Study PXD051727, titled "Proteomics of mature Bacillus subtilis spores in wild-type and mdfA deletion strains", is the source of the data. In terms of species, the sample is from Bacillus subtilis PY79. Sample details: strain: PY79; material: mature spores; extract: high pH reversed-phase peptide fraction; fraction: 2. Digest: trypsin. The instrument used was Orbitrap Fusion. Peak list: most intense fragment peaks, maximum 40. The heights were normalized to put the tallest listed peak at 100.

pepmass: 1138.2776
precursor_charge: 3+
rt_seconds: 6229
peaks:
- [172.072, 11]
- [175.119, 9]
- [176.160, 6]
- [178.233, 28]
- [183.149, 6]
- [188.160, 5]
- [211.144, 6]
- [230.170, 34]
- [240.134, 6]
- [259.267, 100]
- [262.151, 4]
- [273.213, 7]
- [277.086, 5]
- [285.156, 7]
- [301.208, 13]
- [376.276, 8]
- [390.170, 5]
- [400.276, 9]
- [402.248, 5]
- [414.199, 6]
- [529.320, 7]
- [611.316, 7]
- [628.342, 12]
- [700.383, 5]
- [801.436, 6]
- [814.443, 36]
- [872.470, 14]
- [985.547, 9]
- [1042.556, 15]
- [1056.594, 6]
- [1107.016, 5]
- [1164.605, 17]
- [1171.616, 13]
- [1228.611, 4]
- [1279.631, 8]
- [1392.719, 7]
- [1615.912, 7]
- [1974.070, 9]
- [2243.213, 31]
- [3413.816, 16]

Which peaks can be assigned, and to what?
y1 +R at 175.119; y3 +NI at 402.248; y5 +PE at 628.342; y7 +SV at 814.443; y9 +LN[Deamidated] at 1042.556; y11 +AD at 1228.611; b1 +[TMT6plex]-A at 301.208; b2 +V at 400.276; b3 +E at 529.320; b5 +GN at 700.383; b6 +T at 801.436; b7 +A at 872.470; b8 +L at 985.547; b9 +A at 1056.594; b10 +N[Deamidated] at 1171.616; b12 +K[TMT6plex]S at 1615.912; y5-NH3 at 611.316; a1 at 273.213; intact tag at 230.170

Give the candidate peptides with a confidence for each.
[TMT6plex]-AVEGNTALAN[Deamidated]K[TMT6plex]SVEELVADLN[Deamidated]SVPENIR
Est. probability: 99%
Next best: none in contention

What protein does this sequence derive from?
Superoxide dismutase (sodA, A0A7D7Q321), residues 42 to 69.